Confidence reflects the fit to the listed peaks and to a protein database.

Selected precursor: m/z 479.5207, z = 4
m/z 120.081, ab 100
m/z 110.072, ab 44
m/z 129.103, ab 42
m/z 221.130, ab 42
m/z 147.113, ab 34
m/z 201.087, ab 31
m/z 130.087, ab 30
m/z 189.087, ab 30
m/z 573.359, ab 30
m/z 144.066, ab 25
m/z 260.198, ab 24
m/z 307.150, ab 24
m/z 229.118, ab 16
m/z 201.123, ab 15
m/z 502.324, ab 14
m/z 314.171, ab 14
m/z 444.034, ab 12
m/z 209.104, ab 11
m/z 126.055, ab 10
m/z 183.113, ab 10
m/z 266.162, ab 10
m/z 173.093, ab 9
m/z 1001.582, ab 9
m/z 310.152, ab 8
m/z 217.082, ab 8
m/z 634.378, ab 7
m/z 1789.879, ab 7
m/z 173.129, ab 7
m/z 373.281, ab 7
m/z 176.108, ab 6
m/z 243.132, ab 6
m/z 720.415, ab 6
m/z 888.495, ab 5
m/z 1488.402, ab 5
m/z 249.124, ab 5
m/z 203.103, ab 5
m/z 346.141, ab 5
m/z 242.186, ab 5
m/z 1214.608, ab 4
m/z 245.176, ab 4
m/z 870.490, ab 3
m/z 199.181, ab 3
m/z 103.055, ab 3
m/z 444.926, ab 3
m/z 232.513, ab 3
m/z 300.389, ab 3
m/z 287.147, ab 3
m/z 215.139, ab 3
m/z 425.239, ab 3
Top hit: IDTFTAHKLDSIAELLK
Reliability: 99%
Modifications: none
Calculated mass: 1914.0462 Da
Error: +3.9 ppm
Intensity explained: 78%
Cleavages seen: 8 of 16
Measured neutral mass: 1914.054 Da
Residues the ladder does not order: I1-D2, T3-K8, D10-I12
Peak identities:
120.081 → immonium F
110.072 → immonium H
129.103 → y1-H2O
221.130 → internal-TF-CO
147.113 → y1
201.087 → internal-AE
130.087 → y1-NH3
189.087 → internal-DT-CO
573.359 → y5
260.198 → y2
229.118 → b2
201.123 → a2
502.324 → y4
314.171 → internal-IAE
209.104 → internal-AH
266.162 → internal-HK
173.093 → internal-TA
1001.582 → y9
310.152 → internal-TAH
217.082 → internal-DT
373.281 → y3
243.132 → internal-EL
888.495 → y8
249.124 → internal-TF
242.186 → y2-H2O
870.490 → y8-H2O
215.139 → internal-EL-CO

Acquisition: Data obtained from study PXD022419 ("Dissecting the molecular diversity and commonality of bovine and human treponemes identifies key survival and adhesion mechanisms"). Sample conditions: material: cell pellet. Proteins were proteolysed with trypsin. Spectrometer: Q Exactive.